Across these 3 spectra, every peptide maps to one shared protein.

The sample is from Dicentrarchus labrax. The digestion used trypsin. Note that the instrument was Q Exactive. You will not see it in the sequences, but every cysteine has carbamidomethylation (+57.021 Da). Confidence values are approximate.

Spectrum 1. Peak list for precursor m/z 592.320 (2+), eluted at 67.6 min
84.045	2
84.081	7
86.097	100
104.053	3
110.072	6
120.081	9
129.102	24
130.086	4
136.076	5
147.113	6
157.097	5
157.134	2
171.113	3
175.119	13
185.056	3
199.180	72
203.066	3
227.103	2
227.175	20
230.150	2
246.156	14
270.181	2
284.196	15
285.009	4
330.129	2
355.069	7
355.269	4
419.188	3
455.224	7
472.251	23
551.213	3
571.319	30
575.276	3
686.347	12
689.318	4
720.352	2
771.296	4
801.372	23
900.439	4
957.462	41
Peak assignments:
* 86.097 = L/I immonium
* 199.180 = a2
* 957.462 = y9
* 571.319 = y5
* 129.102 = internal GV-CO
* 472.251 = y4
* 801.372 = y7
* 227.175 = b2
* 284.196 = b3
* 246.156 = y2
* 175.119 = y1
* 686.347 = y6
* 455.224 = y4-NH3
* 157.097 = internal GV
* 900.439 = y8
* 171.113 = internal IG
* 270.181 = internal IGV
* 227.103 = internal PE
* 330.129 = internal VDD
* 84.045 = E-H2O immonium
Leading candidate: LIGVDDVPEAR
Estimated confidence: near certain

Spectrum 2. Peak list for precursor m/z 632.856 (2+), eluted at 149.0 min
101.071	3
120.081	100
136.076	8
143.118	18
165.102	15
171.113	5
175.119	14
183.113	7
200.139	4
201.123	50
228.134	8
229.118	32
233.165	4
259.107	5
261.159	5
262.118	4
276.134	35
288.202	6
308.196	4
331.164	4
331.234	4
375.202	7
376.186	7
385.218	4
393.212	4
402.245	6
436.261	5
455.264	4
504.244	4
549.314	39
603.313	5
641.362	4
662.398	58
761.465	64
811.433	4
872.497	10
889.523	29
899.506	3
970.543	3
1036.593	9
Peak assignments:
* 120.081 = F immonium
* 761.465 = y6
* 662.398 = y5
* 201.123 = a2
* 549.314 = y4
* 276.134 = internal FQ
* 229.118 = b2
* 889.523 = y7
* 175.119 = y1
* 872.497 = y7-NH3
* 1036.593 = y8
* 376.186 = b3
* 375.202 = internal FQV
* 402.245 = y3
* 288.202 = y2
* 603.313 = b5
* 261.159 = internal LF
* 504.244 = b4
* 385.218 = y3-NH3
* 233.165 = internal LF-CO
* 262.118 = internal FN
* 101.071 = Q immonium
Leading candidate: DLFQVIFNIR
Estimated confidence: near certain
Likely interfering peptide: AVGEPPLFLAASVFYAIK/3 at m/z 631.69, with b2 171.113, b3 228.134, y3 331.234, y5 641.362, b8 811.433

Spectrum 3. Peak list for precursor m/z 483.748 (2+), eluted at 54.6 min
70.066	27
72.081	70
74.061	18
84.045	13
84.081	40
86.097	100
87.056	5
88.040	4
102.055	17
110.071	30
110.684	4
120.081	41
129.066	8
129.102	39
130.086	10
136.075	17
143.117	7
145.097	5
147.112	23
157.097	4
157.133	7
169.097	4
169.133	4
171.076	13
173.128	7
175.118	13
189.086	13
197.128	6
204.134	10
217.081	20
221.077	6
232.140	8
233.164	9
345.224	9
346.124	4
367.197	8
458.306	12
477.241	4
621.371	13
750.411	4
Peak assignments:
* 86.097 = L/I immonium
* 217.081 = b2
* 74.061 = a1
* 136.075 = Y immonium
* 102.055 = E immonium
* 189.086 = a2
* 175.118 = y1
* 84.045 = E-H2O immonium
* 621.371 = y5
* 458.306 = y4
* 345.224 = y3
* 232.140 = y2
* 367.197 = y6-NH3++
* 346.124 = b3
* 750.411 = y6
* 88.040 = D immonium
Leading candidate: TDEYLLGR
Estimated confidence: near certain

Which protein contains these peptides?
DAB adaptor protein 2 (dab2, A0A8C4F0X1).

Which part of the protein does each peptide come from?
TDEYLLGR (51-58), LIGVDDVPEAR (70-80), DLFQVIFNIR (180-189).

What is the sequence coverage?
29 of 793 residues (4%).